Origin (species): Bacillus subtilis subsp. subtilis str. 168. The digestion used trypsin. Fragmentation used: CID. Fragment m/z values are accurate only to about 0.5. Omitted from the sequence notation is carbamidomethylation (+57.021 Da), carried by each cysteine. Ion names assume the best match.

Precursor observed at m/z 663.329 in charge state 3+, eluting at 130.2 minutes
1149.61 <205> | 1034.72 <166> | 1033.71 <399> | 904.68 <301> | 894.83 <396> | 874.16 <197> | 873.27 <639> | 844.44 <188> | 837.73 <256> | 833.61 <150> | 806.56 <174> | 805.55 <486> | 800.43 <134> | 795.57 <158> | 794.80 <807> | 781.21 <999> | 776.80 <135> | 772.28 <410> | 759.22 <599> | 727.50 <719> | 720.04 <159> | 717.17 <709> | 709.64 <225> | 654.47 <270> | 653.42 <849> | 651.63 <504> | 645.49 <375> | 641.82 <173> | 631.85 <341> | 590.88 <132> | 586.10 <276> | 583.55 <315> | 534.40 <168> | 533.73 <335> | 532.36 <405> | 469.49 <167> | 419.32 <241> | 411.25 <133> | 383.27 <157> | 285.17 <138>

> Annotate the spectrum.
419.32 y3 | 532.36 y4 | 645.49 y5 | 805.55 y6 | 904.68 y7 | 1033.71 y8 | 586.10 y9 2+ | 717.17 y11 2+ | 781.21 y12 2+ | 837.73 y13 2+ | 873.27 y14 2+ | 411.25 b4-NH3 | 800.43 b7-H2O | 469.49 b8-H2O 2+ | 583.55 b10-H2O 2+ | 720.04 b12-H2O 2+ | 806.56 y6 13C | 1034.72 y8 13C

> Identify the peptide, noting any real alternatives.
1) QDAIQDFHEVCLILMR - 0.99

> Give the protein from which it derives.
SPbeta prophage-derived pesticidal crystal protein-like YokG (yokG, O32000), residues 131 to 146.